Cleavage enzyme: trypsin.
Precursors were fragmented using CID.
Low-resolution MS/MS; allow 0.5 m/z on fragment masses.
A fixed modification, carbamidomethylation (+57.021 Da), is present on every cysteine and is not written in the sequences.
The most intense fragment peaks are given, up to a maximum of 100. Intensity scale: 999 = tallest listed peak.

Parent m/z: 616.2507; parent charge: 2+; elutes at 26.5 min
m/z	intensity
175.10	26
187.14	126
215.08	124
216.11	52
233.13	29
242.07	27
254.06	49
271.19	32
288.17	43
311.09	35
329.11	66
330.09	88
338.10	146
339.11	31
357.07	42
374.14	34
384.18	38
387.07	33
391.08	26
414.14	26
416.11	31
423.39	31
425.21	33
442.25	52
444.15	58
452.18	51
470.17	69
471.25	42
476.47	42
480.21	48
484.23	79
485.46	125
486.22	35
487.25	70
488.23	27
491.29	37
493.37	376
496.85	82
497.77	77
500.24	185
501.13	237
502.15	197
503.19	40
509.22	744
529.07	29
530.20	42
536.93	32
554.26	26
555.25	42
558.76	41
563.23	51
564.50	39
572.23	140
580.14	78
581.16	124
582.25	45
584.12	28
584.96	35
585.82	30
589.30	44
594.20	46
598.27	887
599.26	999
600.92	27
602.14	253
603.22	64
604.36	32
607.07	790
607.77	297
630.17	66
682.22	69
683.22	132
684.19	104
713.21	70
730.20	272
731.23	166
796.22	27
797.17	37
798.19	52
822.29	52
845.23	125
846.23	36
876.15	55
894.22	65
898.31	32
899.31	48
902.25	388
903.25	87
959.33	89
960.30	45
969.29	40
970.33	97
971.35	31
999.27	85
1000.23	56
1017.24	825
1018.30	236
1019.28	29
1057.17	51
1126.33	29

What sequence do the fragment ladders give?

The precursor m/z of 616.2507 at charge 2+ translates to a neutral mass of 1230.487 Da.

Reading the y ions from the C-terminus, with water plus a proton (19.018) as the start:
y1 175.10: +156.08 = R
y2 338.10: +163.00 = possibly Y
y3 501.13: +163.03 = Y
y4 602.14: +101.01 = T
y5 730.20: +128.06 = K/Q
y6 845.23: +115.03 = D
y7 902.25: +57.02 = G
y8 1017.24: +114.99 = D
Interval from the last y ion to the full peptide (MH+): 214.25 = a gap that could be D + V, or L/I + T

b series from the N-terminal end, starting value H+ (1.007):
b2 215.08: +214.07 = a gap that could be D + V, or L/I + T
b3 330.09: +115.01 = D
b4 387.07: +56.98 = G
b6 630.17: +243.10 = a gap that could be D + K/Q, or E + N, or G + W, or R + S
b7 731.23: +101.06 = T
b8 894.22: +162.99 = Y
From the last b ion to the whole peptide (MH+, less water): 319.26 = a gap that could be R + Y

That gives [214.07 Da]DGD(K/Q)TY[163.00 Da]R; these steps do not settle the rest.

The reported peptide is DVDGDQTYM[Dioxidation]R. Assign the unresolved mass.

The gap of 214.07 is DV, calculated 214.095.
The gap of 163.00 is M[Dioxidation], calculated 163.030.
Its calculated mass is 1230.482 Da, and the precursor gives 1230.487.

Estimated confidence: 90%
Peaks accounted for:
y8	1017.24
p-H2O^2	607.07
y8^2	509.22
y7	902.25
y5	730.20
y4	602.14
y3	501.13
y8 13C	1018.30
y8-H2O^2	500.24
b7	731.23
y2	338.10
a2	187.14
y6	845.23
b2	215.08
b3	330.09
y7 13C	903.25
y8-H2O	999.27
b6	630.17
b8	894.22
y4 13C	603.22
b8-H2O	876.15
y6 13C	846.23
b4	387.07
y4-H2O	584.12
y1	175.10